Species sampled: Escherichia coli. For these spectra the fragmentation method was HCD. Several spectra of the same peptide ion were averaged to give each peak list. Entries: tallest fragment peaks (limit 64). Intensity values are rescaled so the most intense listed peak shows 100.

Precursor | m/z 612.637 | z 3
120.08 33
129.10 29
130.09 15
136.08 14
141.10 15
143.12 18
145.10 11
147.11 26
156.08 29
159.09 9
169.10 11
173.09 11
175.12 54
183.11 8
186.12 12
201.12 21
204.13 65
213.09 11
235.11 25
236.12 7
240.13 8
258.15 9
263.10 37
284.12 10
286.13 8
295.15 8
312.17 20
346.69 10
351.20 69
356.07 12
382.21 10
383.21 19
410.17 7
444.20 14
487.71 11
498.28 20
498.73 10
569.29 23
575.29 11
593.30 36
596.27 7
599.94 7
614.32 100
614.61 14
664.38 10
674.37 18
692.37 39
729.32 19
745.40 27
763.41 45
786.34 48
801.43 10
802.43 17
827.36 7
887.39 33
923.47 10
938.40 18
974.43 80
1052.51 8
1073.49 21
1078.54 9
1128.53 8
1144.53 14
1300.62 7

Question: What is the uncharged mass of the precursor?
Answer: The m/z less the proton mass (1.00728), all multiplied by 3, is 1834.889 Da.

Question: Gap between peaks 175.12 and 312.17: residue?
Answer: Delta = 137.05; match: histidine (H) (residue mass 137.06).

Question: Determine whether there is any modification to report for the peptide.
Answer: Yes, record carbamidomethylation on C13.

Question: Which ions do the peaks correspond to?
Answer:
* 175.12 = y1 +R
* 312.17 = y2 +H
* 383.21 = y3 +A
* 569.29 = y4 +W
* 729.32 = y5 +C[Carbamidomethyl]
* 786.34 = y6 +G
* 887.39 = y7 +T
* 444.20 = y7++
* 974.43 = y8 +S
* 487.71 = y8++
* 1073.49 = y9 +V
* 1144.53 = y10 +A
* 1300.62 = y12 +GV
* 593.30 = b6
* 692.37 = b7 +V
* 346.69 = b7++
* 763.41 = b8 +A
* 382.21 = b8++
* 295.15 = y2-NH3
* 575.29 = b6-H2O
* 674.37 = b7-H2O
* 745.40 = b8-H2O
* 664.38 = a7
* 240.13 = int. AVS-H2O
* 258.15 = int. AVS
* 159.09 = imm. W

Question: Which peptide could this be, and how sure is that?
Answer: HPSTIGVAVSTGC[Carbamidomethyl]WAHR (prob. 0.99)